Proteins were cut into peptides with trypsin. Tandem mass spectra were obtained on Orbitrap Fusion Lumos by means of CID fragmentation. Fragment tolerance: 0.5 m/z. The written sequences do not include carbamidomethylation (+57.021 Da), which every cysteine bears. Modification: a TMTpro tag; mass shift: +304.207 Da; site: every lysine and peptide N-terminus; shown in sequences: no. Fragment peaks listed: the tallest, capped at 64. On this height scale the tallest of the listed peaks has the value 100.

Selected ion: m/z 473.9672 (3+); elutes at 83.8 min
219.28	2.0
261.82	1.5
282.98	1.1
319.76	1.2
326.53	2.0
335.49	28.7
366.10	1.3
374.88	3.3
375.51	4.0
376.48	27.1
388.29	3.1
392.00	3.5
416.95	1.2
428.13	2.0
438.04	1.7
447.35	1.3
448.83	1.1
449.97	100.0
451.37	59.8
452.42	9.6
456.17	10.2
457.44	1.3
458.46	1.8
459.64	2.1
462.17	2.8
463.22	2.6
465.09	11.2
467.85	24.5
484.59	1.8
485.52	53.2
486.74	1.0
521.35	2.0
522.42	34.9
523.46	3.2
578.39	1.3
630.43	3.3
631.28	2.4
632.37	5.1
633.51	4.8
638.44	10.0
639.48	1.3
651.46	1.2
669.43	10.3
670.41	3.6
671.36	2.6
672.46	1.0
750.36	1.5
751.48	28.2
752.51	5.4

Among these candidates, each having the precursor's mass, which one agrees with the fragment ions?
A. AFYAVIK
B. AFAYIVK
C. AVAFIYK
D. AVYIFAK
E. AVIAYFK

Choose D, AVYIFAK. Match counts for b and y ions: 6 for A, 5 for B, 4 for C, 9 for D and 4 for E.

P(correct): 99%
Ion assignments: y1 = 451.37; y2 = 522.42; y3 = 669.43; y3++ = 335.49; y4++ = 392.00; b3 = 638.44; b4 = 751.48; b4++ = 376.48; b5++ = 449.97; b6++ = 485.52; y1 M+1 = 452.42; y2 M+1 = 523.46; b3 M+1 = 639.48; y3 M+1 = 670.41; b4 M+1 = 752.51